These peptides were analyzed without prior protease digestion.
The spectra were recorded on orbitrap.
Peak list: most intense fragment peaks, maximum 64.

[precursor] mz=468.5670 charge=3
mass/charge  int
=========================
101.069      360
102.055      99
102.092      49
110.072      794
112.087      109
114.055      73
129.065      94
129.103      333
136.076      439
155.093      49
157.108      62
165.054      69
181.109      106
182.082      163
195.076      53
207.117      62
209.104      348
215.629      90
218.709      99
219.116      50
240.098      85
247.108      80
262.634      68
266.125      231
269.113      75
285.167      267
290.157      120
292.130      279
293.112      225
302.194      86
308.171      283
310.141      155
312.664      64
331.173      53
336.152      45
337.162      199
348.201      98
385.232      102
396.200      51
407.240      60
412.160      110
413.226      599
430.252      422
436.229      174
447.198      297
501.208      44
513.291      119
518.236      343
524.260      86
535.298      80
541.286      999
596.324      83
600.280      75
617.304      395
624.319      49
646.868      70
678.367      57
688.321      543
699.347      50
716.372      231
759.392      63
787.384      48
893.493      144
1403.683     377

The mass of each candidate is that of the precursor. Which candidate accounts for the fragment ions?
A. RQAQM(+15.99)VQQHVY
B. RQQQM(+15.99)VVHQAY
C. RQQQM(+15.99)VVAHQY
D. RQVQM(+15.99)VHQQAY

RQQQM(+15.99)VVAHQY, choice C. Matches (b and y ions) = 2 for A, 10 for B, 12 for C and 2 for D.

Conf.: almost certain
Labelled peaks:
* 182.082 = y(1)
* 310.141 = y(2)
* 447.198 = y(3)
* 518.236 = y(4)
* 617.304 = y(5)
* 716.372 = y(6)
* 285.167 = b(2)
* 413.226 = b(3)
* 207.117 = b(3)++
* 541.286 = b(4)
* 688.321 = b(5)
* 787.384 = b(6)
* 292.130 = y(2)-H2O
* 293.112 = y(2)-NH3
* 501.208 = y(4)-NH3
* 600.280 = y(5)-NH3
* 699.347 = y(6)-NH3
* 396.200 = b(3)-NH3
* 524.260 = b(4)-NH3
* 262.634 = b(4)-NH3++
* 624.319 = b(5)-CH4SO
* 336.152 = b(5)-NH3++
* 893.493 = b(8)-CH4SO
* 385.232 = a(3)
* 513.291 = a(4)
* 759.392 = a(6)
* 1403.683 = p
* 181.109 = internal AH-CO
* 209.104 = internal AH
* 266.125 = internal HQ
* 308.171 = internal VAH
* 337.162 = internal AHQ
* 407.240 = internal VVAH
* 436.229 = internal VAHQ
* 110.072 = imm H
* 112.087 = imm R-NH3
* 136.076 = imm Y